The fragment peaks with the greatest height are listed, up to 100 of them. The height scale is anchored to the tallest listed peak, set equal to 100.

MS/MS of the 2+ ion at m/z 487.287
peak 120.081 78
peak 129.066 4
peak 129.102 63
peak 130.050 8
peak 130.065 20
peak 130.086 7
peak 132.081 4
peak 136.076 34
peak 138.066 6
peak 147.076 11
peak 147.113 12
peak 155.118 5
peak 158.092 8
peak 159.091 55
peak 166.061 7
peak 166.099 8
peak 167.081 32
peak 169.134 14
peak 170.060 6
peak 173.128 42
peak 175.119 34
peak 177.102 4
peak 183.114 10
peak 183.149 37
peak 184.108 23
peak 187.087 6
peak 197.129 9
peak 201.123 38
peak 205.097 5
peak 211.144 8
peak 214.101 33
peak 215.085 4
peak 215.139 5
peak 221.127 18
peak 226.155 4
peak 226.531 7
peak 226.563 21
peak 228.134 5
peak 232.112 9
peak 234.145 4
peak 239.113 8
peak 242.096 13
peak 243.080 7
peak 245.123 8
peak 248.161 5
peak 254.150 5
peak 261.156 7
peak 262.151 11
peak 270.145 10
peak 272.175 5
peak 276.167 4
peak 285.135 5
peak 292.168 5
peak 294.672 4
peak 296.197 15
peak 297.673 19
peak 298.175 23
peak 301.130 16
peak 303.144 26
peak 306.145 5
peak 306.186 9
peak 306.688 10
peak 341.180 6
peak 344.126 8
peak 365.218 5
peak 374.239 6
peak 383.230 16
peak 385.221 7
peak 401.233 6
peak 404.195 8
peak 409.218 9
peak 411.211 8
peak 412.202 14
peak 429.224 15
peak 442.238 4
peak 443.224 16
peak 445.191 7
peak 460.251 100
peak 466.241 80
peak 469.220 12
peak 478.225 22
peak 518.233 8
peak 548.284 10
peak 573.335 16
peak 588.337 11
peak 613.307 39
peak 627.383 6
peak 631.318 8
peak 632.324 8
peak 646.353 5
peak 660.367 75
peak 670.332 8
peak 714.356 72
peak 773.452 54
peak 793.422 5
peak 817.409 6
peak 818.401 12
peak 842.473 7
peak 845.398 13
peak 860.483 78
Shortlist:
1) ISLSIPSTR	99%
Formula: C42H76N12O14 | Share of listed intensity explained: 32% | Cleavages seen: 7 of 8 | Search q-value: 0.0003 | Source protein: Radical SAM family uncharacterized protein (Ferpe_1088, H9UCF0) | Residues: 335-343 | Taxon: Fervidobacterium pennivorans | Observed mass: 972.559 Da | Order not shown by the fragments: P6-S7
Peak labels: 158.092 y1-NH3 | 173.128 a2 | 175.119 y1 | 183.114 b2-H2O | 201.123 b2 | 276.167 y2 | 296.197 b3-H2O | 298.175 int SIP | 383.230 b4-H2O | 442.238 y4-H2O | 443.224 y4-NH3 | 460.251 y4 | 573.335 y5 | 660.367 y6 | 773.452 y7 | 842.473 y8-H2O | 860.483 y8

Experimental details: organism=Fervidobacterium pennivorans DSM 9078. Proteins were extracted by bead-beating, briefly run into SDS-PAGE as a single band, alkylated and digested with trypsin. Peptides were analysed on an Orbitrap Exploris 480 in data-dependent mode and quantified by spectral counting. Sample conditions: strain: DSM 9078; genome: CP003260. Cleavage enzyme: trypsin. Instrument = Orbitrap Exploris 480.